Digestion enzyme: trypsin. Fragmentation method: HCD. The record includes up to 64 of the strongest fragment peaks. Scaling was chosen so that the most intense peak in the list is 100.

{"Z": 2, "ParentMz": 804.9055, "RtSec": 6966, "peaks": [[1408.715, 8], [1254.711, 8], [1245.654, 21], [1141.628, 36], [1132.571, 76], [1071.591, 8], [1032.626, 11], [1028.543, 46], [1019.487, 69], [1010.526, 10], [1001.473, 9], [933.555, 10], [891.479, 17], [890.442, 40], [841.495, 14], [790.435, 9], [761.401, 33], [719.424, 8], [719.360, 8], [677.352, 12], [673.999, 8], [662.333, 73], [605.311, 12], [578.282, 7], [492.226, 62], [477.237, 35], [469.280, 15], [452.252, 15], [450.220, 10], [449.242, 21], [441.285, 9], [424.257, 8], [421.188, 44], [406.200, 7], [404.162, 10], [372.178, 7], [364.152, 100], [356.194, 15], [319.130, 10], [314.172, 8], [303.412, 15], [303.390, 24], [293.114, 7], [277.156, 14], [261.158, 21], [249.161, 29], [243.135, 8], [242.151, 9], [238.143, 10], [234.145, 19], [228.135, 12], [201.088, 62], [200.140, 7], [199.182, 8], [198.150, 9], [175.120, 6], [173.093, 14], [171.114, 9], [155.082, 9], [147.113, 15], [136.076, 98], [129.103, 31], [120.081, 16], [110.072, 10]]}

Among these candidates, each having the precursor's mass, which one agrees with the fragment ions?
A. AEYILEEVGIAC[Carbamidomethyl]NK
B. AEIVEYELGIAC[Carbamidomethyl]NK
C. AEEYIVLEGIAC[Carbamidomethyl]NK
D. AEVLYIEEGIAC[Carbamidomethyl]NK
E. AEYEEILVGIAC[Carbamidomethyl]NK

A, peptide AEYILEEVGIAC[Carbamidomethyl]NK. The b and y ions that match come to 16 for A, 9 for B, 8 for C, 8 for D and 11 for E.

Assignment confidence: 99%
Assigned peaks:
147.113 → y1+
261.158 → y2+
421.188 → y3+
492.226 → y4+
605.311 → y5+
662.333 → y6+
761.401 → y7+
890.442 → y8+
1019.487 → y9+
1132.571 → y10+
1245.654 → y11+
1408.715 → y12+
201.088 → b2+
364.152 → b3+
477.237 → b4+
719.360 → b6+
129.103 → y1-H2O+
404.162 → y3-NH3+
1001.473 → y9-H2O+
173.093 → a2+
449.242 → a4+
171.114 → internal GI
243.135 → internal LE
249.161 → internal YI-CO
277.156 → internal YI
293.114 → internal EY
372.178 → internal LEE
406.200 → internal EYI
136.076 → imm. Y
Probably mixed in: AGINILHTLVQSESK, 2+, precursor 805.45. Ions: y2+ 234.145, b3+ 242.151, b4+ 356.194, y4+ 450.220, b5+ 469.280, y5+ 578.282, y6+ 677.352, b7+ 719.424, y7+ 790.435, y8+ 891.479, b9+ 933.555, y9+ 1028.543, b10+ 1032.626, y10+ 1141.628, y11+ 1254.711